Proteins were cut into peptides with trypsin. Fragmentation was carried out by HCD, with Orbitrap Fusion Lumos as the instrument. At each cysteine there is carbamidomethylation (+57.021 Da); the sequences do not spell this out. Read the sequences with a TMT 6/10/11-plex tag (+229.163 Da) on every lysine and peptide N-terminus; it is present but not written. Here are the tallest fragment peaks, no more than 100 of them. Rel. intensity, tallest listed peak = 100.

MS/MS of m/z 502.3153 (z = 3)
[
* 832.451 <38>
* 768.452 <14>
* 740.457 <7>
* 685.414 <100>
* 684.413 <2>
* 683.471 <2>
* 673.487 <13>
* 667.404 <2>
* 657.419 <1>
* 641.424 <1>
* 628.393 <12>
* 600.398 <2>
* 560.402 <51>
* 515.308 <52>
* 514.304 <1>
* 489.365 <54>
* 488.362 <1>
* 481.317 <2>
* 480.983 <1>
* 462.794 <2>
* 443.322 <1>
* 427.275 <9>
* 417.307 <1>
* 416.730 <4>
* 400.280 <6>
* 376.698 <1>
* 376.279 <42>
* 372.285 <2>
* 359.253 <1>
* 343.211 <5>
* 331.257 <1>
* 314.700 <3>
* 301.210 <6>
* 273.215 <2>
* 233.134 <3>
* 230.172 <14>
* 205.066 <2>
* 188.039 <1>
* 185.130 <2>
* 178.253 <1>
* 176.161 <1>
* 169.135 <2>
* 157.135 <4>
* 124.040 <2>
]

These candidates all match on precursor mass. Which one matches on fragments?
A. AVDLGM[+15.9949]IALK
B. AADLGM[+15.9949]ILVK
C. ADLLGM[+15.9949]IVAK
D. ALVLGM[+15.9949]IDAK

A fits best. The b and y ions that match come to 10 for A, 2 for B, 2 for C and 3 for D.

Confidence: firm
Fragment matches:
157.135 → internal-IA-CO
185.130 → internal-IA
205.066 → internal-GM[+15.9949]
230.172 → cleaved tag
273.215 → a1
301.210 → b1
359.253 → y1-NH3
372.285 → a2
376.279 → y1
400.280 → b2
480.983 → p-CH4SO 3+
481.317 → p-CH4SO 3+ M+1
489.365 → y2
515.308 → b3
560.402 → y3
600.398 → a4
628.393 → b4
657.419 → a5
667.404 → b5-H2O
673.487 → y4
685.414 → b5
768.452 → b6-CH4SO
832.451 → b6